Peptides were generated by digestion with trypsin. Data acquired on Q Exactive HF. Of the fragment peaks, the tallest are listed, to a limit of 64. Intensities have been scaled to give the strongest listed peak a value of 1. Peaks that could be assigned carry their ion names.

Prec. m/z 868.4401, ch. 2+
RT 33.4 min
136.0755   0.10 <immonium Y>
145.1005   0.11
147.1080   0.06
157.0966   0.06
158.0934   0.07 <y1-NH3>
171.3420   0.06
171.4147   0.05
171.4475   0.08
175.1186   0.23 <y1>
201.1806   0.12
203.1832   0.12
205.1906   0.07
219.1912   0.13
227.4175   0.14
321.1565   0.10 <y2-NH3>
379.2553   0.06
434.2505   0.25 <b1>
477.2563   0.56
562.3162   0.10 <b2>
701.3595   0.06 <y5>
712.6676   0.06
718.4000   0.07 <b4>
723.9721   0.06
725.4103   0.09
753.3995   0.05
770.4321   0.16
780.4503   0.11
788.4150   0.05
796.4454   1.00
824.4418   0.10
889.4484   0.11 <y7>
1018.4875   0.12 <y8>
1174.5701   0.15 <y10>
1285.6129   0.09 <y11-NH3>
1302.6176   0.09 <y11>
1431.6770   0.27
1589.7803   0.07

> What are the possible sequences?
(itraq8)-EQGVETSVTYYR
Match probability: 0.99
Lower-ranked matches: none

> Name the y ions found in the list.
y1, y5, y7, y8, y10 and y11.

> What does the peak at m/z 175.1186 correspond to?
m/z 175.1186 represents y1, namely the last residue (R), charge 1+.